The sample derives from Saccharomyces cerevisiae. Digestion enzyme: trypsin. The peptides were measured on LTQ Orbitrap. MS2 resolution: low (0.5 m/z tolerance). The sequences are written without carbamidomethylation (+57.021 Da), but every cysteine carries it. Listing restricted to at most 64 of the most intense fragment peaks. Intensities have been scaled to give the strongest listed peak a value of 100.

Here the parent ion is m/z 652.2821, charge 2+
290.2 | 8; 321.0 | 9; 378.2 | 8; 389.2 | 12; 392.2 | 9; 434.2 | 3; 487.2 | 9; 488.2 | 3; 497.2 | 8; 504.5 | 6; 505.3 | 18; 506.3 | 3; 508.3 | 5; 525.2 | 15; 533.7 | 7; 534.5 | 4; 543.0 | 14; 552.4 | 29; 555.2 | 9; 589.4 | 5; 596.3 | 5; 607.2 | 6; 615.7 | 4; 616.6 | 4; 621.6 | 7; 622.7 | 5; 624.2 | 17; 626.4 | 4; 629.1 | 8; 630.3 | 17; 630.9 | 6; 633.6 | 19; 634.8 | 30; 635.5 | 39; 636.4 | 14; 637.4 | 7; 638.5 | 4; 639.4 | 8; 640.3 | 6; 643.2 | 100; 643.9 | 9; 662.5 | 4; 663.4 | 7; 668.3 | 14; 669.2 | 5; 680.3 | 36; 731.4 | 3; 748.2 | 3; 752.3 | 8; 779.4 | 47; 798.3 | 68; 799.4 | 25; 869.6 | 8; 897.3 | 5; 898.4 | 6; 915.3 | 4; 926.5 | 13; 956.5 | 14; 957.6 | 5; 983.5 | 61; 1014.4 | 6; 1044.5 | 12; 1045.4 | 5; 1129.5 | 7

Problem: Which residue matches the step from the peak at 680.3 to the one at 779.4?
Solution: Observed 99.1, residue mass 99.1, matched to valine (V).

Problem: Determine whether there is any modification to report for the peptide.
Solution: No, none to report.

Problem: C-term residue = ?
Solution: Arginine, written R.

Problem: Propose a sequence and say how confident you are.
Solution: CCGFVQYVDR, very strong

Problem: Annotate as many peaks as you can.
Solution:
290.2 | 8 [y2]; 321.0 | 9 [b2]; 378.2 | 8 [b3]; 389.2 | 12 [y3]; 392.2 | 9 [?]; 434.2 | 3 [?]; 487.2 | 9 [?]; 488.2 | 3 [?]; 497.2 | 8 [a4]; 504.5 | 6 [?]; 505.3 | 18 [?]; 506.3 | 3 [?]; 508.3 | 5 [?]; 525.2 | 15 [b4]; 533.7 | 7 [?]; 534.5 | 4 [?]; 543.0 | 14 [?]; 552.4 | 29 [y4]; 555.2 | 9 [?]; 589.4 | 5 [?]; 596.3 | 5 [?]; 607.2 | 6 [?]; 615.7 | 4 [?]; 616.6 | 4 [?]; 621.6 | 7 [?]; 622.7 | 5 [?]; 624.2 | 17 [b5]; 626.4 | 4 [?]; 629.1 | 8 [?]; 630.3 | 17 [?]; 630.9 | 6 [?]; 633.6 | 19 [?]; 634.8 | 30 [?]; 635.5 | 39 [?]; 636.4 | 14 [?]; 637.4 | 7 [?]; 638.5 | 4 [?]; 639.4 | 8 [?]; 640.3 | 6 [?]; 643.2 | 100 [precursor-H2O++]; 643.9 | 9 [?]; 662.5 | 4 [?]; 663.4 | 7 [y5-NH3]; 668.3 | 14 [?]; 669.2 | 5 [?]; 680.3 | 36 [y5]; 731.4 | 3 [?]; 748.2 | 3 [?]; 752.3 | 8 [b6]; 779.4 | 47 [y6]; 798.3 | 68 [?]; 799.4 | 25 [?]; 869.6 | 8 [?]; 897.3 | 5 [b7-H2O]; 898.4 | 6 [b7-NH3]; 915.3 | 4 [b7]; 926.5 | 13 [y7]; 956.5 | 14 [?]; 957.6 | 5 [?]; 983.5 | 61 [y8]; 1014.4 | 6 [b8]; 1044.5 | 12 [?]; 1045.4 | 5 [?]; 1129.5 | 7 [b9]

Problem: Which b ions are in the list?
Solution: b2, b3, b4, b5, b6, b7, b8 and b9.